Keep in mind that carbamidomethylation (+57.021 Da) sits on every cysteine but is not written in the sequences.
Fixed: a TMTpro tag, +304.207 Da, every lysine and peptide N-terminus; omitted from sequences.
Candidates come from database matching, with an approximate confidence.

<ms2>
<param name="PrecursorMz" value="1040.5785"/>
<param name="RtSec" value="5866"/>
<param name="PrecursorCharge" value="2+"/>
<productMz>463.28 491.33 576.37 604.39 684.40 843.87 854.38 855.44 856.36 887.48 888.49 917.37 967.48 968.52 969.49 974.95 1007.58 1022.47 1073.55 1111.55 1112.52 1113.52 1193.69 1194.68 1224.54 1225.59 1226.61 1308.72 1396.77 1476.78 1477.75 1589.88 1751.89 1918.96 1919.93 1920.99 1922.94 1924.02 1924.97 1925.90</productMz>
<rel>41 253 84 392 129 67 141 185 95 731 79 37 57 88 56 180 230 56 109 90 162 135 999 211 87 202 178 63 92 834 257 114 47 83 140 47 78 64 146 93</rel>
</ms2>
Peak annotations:
m/z 1193.69: y11
m/z 1476.78: y14
m/z 887.48: b6
m/z 604.39: b3
m/z 1477.75: y14 M+1
m/z 491.33: b2
m/z 1007.58: y10
m/z 1194.68: y11 M+1
m/z 684.40: y7
m/z 1589.88: y15
m/z 1073.55: b7
m/z 1396.77: b10
m/z 576.37: a3
m/z 888.49: b6 M+1
m/z 1308.72: y12
m/z 1751.89: b14
m/z 463.28: a2
ID: GEIPADWPLIGLANPGR
Chance of being right: 0.90
Elemental formula: C89[13C]7H151N23[15N]2O26 | Error: -0.6 ppm | Cleavages seen: 7 of 16 | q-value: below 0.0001 | Protein: Putative cytochrome P450 hydroxylase (KY5_3596, A0A291QAY8) | Location: 68-84 | Protein's organism: Streptomyces formicae

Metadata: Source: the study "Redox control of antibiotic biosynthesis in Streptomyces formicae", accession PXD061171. Derived from Streptomyces formicae. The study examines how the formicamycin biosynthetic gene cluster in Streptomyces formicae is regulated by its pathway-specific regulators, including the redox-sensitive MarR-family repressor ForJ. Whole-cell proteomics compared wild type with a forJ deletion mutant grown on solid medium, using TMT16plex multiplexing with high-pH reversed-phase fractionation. The sample: material: whole-cell biomass; medium: SFM agar; time: 5 days growth. Enzyme: trypsin. Fragmentation was carried out by CID, with Orbitrap Eclipse as the instrument. Fragment m/z values are accurate only to about 0.5.